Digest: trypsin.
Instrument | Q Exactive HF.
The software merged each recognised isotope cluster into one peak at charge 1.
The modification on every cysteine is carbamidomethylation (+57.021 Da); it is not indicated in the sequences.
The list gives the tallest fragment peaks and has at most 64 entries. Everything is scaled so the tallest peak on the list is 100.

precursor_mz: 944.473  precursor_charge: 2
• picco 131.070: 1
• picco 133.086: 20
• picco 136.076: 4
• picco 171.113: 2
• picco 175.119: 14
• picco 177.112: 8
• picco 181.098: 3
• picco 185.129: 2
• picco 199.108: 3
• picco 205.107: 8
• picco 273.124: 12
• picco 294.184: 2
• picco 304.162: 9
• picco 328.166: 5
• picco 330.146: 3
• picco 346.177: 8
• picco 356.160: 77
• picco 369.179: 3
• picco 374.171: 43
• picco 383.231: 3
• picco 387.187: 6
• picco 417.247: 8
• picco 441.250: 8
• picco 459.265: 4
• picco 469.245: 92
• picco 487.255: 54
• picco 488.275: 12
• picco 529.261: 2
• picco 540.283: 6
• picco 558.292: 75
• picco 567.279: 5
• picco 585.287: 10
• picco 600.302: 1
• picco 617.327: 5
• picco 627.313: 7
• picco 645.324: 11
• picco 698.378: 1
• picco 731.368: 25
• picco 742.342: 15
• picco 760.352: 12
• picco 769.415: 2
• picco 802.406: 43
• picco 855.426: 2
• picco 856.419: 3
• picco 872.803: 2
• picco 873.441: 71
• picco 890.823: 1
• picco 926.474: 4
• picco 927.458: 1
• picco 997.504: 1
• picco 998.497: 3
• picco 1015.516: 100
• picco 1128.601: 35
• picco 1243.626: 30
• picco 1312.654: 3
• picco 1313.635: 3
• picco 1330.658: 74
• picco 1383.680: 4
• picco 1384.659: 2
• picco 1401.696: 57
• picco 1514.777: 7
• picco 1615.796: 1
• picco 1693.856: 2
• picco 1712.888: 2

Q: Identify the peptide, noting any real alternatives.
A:
1. [Formyl]-FPTLASDIAAAANEALER (prob. 0.90)

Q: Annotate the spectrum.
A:
y(1)	175.119
y(2)	304.162
y(3)	417.247
y(5)	617.327
y(6)	731.368
y(7)	802.406
y(11)	1128.601
y(12)	1243.626
y(13)	1330.658
y(14)	1401.696
y(15)	1514.777
y(17)	1712.888
b(2)	273.124
b(3)	374.171
b(4)	487.255
b(5)	558.292
b(6)	645.324
b(7)	760.352
b(8)	873.441
b(10)	1015.516
y(5)-NH3	600.302
y(8)-NH3	856.419
y(9)-NH3	927.458
y(10)-NH3	998.497
y(13)-H2O	1312.654
y(13)-NH3	1313.635
y(14)-H2O	1383.680
y(14)-NH3	1384.659
b(3)-H2O	356.160
b(4)-H2O	469.245
b(5)-H2O	540.283
b(6)-H2O	627.313
b(7)-H2O	742.342
b(8)-H2O	855.426
b(10)-H2O	997.504
a(3)	346.177
internal PT-CO	171.113
internal PT-H2O	181.098
internal LA	185.129
internal PT	199.108
internal PTLA	383.231
internal LASD	387.187
internal PTLASD	585.287

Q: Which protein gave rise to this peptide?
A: Phragmoplastin DRP1C (DRP1C, Q8LF21), residues 451 to 468.